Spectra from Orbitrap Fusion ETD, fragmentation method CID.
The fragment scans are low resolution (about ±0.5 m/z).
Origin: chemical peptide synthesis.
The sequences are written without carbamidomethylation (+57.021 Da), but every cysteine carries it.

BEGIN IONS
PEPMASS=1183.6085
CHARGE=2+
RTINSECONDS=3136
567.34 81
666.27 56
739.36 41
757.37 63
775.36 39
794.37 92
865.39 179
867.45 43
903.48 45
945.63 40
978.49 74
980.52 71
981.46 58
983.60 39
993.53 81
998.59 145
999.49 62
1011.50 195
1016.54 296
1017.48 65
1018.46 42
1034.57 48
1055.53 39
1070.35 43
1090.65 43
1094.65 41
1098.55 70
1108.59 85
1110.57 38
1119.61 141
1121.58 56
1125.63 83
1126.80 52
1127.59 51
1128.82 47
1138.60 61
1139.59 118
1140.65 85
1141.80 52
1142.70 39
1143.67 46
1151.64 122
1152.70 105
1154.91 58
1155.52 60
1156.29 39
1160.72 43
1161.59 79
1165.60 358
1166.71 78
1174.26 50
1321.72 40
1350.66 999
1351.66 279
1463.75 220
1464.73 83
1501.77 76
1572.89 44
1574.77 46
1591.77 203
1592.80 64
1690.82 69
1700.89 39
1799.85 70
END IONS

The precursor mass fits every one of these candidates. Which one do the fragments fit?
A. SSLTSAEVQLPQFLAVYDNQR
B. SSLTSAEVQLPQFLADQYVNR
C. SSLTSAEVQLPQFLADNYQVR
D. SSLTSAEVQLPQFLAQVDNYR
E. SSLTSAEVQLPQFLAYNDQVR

Option D. How many b and y ions does each candidate match? 14 for A, 14 for B, 14 for C, 18 for D and 14 for E.

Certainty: very strong
Assignments: 1350.66 y11; 1016.54 b10; 1351.66 y11 M+1; 1463.75 y12; 1591.77 y13; 865.39 y7; 998.59 b10-H2O; 794.37 y6; 1108.59 y9-NH3; 1125.63 y9; 1464.73 y12 M+1; 567.34 y4; 1501.77 b14; 978.49 y8; 1799.85 b17; 1690.82 y14; 1017.48 b10 M+1; 1592.80 y13 M+1; 757.37 b8-H2O; 666.27 y5; 1126.80 y9 M+1; 1574.77 y13-NH3; 903.48 b9; 1572.89 b15; 1700.89 b16; 775.36 b8